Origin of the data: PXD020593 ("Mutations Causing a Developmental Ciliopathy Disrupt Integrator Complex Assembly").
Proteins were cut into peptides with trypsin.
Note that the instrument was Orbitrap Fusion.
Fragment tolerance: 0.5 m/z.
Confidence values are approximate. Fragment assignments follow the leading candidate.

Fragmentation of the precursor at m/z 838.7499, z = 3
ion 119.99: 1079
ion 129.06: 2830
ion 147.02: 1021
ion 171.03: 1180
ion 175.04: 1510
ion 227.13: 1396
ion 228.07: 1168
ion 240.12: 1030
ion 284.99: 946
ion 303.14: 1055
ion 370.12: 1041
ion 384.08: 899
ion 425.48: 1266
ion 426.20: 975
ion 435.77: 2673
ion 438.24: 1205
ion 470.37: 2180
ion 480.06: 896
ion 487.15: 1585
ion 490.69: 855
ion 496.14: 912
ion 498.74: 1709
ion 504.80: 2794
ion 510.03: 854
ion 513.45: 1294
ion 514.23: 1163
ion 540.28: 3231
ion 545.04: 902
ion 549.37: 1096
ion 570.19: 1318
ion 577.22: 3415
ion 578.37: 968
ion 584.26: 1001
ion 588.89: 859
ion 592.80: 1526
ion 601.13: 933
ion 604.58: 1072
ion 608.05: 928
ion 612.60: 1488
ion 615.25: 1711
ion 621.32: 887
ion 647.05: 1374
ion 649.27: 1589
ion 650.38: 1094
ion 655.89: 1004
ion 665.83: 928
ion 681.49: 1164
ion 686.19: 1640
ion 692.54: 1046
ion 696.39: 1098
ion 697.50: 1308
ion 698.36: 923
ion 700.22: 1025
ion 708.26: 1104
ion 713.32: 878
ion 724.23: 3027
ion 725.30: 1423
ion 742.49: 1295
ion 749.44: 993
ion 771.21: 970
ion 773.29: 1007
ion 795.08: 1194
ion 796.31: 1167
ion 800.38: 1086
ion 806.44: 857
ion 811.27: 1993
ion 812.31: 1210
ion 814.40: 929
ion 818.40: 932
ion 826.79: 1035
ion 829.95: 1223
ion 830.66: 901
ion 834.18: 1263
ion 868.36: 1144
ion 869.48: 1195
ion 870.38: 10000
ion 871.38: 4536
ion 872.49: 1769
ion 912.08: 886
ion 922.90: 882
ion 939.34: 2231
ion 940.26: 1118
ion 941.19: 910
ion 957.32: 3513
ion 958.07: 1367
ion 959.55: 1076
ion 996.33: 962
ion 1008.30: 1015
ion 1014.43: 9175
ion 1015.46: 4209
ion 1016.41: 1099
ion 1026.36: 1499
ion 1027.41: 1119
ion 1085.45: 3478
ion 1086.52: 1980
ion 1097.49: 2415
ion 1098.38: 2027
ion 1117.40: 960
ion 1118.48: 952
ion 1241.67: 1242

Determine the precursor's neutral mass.
Computed: 2513.228 Da. Method: (m/z − 1.00728) × 3.

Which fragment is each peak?
- 175.04: y1 +R
- 303.14: y2 +Q
- 487.15: y4 +AL
- 615.25: y5 +Q
- 686.19: y6 +A
- 773.29: y7 +S
- 870.38: y8 +P
- 957.32: y9 +S
- 1014.43: y10 +G
- 1085.45: y11 +A
- 665.83: y14^2 +GST
- 577.22: b5
- 724.23: b6 +F
- 811.27: b7 +S
- 868.36: b8 +G
- 939.34: b9 +A
- 1026.36: b10 +S
- 549.37: b11^2 +A
- 592.80: b12^2 +S
- 621.32: b13^2 +G
- 1097.49: b11 or b24-H2O^2
- 119.99: F immonium
- 578.37: b5 M+1
- 725.30: b6 M+1
- 812.31: b7 M+1
- 940.26: b9 M+1
- 1015.46: y10 M+1
- 1027.41: b10 M+1
- 1086.52: y11 M+1

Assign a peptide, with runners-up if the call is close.
- RYSAVFSGASASGSTAGSPSAQALQR	0.99

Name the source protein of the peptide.
non-specific serine/threonine protein kinase (msn, Q9W002, Drosophila melanogaster), residues 824 to 849.

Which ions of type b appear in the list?
b5, b6, b7, b8, b9, b10, b11, b12 and b13.

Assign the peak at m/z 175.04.
m/z 175.04 corresponds to y1, i.e. the last residue (R), charge 1+.